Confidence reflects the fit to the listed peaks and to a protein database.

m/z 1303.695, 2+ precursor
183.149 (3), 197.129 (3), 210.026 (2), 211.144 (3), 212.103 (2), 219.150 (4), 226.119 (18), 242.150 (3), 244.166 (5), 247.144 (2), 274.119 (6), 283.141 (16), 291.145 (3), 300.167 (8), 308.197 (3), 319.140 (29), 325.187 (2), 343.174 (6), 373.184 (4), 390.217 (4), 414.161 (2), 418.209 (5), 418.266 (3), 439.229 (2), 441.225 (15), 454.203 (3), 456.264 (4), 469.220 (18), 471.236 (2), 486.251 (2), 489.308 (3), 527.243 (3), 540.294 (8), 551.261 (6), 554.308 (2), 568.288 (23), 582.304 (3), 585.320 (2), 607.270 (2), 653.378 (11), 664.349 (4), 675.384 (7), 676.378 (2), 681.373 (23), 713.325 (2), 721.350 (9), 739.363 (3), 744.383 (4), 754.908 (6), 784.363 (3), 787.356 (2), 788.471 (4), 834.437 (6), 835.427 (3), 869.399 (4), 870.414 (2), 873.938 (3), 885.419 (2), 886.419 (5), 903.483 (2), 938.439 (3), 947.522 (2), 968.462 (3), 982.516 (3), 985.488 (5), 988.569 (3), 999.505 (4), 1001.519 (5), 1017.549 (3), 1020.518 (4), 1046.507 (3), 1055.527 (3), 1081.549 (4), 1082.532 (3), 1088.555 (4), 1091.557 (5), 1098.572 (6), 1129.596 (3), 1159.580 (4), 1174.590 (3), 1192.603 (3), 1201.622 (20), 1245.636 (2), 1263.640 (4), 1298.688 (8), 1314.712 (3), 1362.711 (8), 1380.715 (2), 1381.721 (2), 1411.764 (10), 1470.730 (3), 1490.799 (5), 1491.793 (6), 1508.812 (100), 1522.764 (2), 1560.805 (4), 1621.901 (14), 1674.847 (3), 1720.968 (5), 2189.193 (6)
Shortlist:
#1 GNFVPQGWVLPPLPSNDIWATAVK [almost certain]
PTMs: none
Elemental formula: C124H184N30O32
Bond coverage: 14 of 23
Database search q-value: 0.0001
Protein match: Programmed cell death protein 7 (PDCD7, Q8N8D1)
Location: 460-483
Taxon: Homo sapiens
Observed mass: 2605.375 Da
Order not fixed by the main ion series: G1-F3, P5-W8, P14-S15, T21-K24
Marked peaks: int LP-CO (183.149); int VP (197.129); int LP (211.144); int FV-CO (219.150); int PQ (226.119); int FV (247.144); int PQG (283.141); a3 (291.145); int LPP (308.197); b3 (319.140); int VPQ (325.187); int GWV (343.174); a4 (390.217); int PSND (414.161); b4 (418.209); y4 (418.266); int GWVL (456.264); int PQGW (469.220); int QGWV (471.236); y5 (489.308); int PSNDI (527.243); int PQGWV (568.288); y6 (675.384); int PQGWVL (681.373); int PSNDIW (713.325); y14²⁺ (754.908); y7 (788.471); b8-NH3 (869.399); b8 (886.419); y8 (903.483); b9-NH3 (968.462); b9 (985.488); y9 (1017.549); b10-NH3 (1081.549); b10 (1098.572); y11 (1201.622); y12 (1314.712); y13 (1411.764); y14-H2O (1490.799); y14-NH3 (1491.793); y14 (1508.812); y15 (1621.901); y16 (1720.968); y20 (2189.193)

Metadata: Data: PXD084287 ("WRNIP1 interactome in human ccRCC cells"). Species sampled: Homo sapiens. Cleavage enzyme: trypsin. Instrument: Q Exactive HF (fragmentation by HCD).